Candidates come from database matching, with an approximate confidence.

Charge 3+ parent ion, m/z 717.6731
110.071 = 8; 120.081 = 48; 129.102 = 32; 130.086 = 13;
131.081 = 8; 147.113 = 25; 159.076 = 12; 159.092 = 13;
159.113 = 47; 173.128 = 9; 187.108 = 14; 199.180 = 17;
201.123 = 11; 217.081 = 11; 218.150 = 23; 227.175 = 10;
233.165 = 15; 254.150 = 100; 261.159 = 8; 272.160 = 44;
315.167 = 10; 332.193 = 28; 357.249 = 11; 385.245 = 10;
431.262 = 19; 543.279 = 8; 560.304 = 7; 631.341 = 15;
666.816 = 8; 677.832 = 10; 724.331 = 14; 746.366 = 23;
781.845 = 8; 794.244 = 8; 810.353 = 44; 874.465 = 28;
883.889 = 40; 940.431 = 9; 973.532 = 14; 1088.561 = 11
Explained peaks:
147.11 y1 +K
218.15 y2 +A
332.19 y3 +N
431.26 y4 +V
560.30 y5 +E
631.34 y6 +A
746.37 y7 +D
874.47 y8 +K
973.53 y9 +V
1088.56 y10 +D
666.82 y12^2 +DE
724.33 y13^2 +D
781.85 y14^2 +D
810.35 y15^2 +G
883.89 y16^2 +F
940.43 y17^2 +L
159.08 b2 +AS
272.16 b3 +L
385.25 b4 +L
129.10 y1-H2O
130.09 y1-NH3
201.12 y2-NH3
315.17 y3-NH3
543.28 y5-NH3
254.15 b3-H2O
131.08 a2
357.25 a4
199.18 LL-CO internal
227.18 LL internal
233.17 LF-CO internal
261.16 LF internal
120.08 immonium F
Match: ASLLFGDDDEDVKDAEVNAK [0.99]
Theoretical neutral mass: 2150.0015 Da; Precursor error: -1.9 ppm; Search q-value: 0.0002; Precursor neutral mass: 2149.997 Da

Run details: Source species: Drosophila melanogaster. The protease here was trypsin. Precursors were fragmented using HCD; instrument: Q Exactive.